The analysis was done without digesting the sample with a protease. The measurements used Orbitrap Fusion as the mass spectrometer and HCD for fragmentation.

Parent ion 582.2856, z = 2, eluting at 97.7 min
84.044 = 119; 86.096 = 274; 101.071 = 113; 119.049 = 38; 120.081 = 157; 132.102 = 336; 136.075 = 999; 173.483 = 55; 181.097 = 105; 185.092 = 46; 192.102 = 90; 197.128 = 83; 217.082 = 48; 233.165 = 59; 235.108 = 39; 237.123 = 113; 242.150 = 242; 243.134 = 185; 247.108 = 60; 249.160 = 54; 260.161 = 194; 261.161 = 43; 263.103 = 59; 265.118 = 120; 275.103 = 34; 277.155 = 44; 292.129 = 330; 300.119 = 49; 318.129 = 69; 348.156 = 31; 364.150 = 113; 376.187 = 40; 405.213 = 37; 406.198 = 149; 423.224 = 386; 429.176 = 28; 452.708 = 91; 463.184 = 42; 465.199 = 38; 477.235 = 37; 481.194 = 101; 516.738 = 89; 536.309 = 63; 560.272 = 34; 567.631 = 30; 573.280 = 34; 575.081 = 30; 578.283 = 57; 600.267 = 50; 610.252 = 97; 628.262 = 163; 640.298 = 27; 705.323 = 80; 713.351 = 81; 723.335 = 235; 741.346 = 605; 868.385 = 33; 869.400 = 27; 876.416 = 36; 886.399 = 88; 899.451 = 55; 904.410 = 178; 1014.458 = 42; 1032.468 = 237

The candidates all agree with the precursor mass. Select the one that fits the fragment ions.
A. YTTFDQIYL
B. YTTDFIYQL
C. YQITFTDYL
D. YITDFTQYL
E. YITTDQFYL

Answer: B
Matched b and y ion counts: 7 for A, 11 for B, 5 for C, 7 for D and 4 for E.

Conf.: 99%
Identified fragments:
  84.044 immonium Q-NH3
  86.096 immonium L/I
  101.071 immonium Q
  120.081 immonium F
  132.102 y1
  136.075 immonium Y
  217.082 internal-TD
  233.165 internal-FI-CO
  235.108 internal-DF-CO
  237.123 a2
  242.150 y2-H2O
  243.134 y2-NH3
  247.108 b2-H2O
  249.160 internal-IY-CO
  260.161 y2
  261.161 internal-FI
  263.103 internal-DF
  265.118 b2
  277.155 internal-IY
  292.129 internal-YQ
  300.119 internal-TTD-H2O
  318.129 internal-TTD
  348.156 b3-H2O
  364.150 internal-TDF
  376.187 internal-DFI
  405.213 y3-H2O
  406.198 y3-NH3
  423.224 y3
  463.184 b4-H2O
  465.199 internal-TTDF
  477.235 internal-TDFI
  481.194 b4
  536.309 y4
  573.280 parent-H2O++
  600.267 a5
  610.252 b5-H2O
  628.262 b5
  713.351 a6
  723.335 b6-H2O
  741.346 b6
  876.416 a7
  886.399 b7-H2O
  899.451 y7
  904.410 b7
  1014.458 b8-H2O
  1032.468 b8